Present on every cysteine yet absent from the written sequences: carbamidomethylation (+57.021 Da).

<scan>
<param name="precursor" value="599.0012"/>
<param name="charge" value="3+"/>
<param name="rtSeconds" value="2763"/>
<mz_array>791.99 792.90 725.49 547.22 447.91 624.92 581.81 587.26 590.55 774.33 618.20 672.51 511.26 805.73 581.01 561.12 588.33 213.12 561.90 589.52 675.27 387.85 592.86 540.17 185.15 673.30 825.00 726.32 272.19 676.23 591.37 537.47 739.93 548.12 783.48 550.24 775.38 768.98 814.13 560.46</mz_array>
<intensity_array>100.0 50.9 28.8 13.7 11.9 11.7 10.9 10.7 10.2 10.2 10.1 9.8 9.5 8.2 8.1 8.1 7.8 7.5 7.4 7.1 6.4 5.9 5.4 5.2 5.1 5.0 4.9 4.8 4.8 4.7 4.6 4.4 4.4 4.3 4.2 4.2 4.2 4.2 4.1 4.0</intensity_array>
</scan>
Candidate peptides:
1) LVGGGLHNSSVVQGMVLK (90%)
Explained intensity: 45% | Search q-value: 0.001 | Measured neutral mass: 1793.982 Da | Residues whose order the peaks leave open: L1-V2, G3-H7, N8-V11, G14-L17
Explained peaks:
- a2, 185.15
- b2, 213.12
- b11^2+, 511.26
- y5, 547.22
- y5 M+1, 548.12
- b12^2+ or y17^3+, 561.12
- y11^2+, 581.81
- b13^2+, 624.92
- y6, 675.27
- y7, 774.33
- y7 M+1, 775.38
- y16^2+, 791.99
- b17^2+, 825.00

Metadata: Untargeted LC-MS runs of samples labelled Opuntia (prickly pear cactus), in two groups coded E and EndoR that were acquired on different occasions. The proteins underwent trypsin digestion. Fragmentation by CID. Fragment tolerance: 0.5 m/z.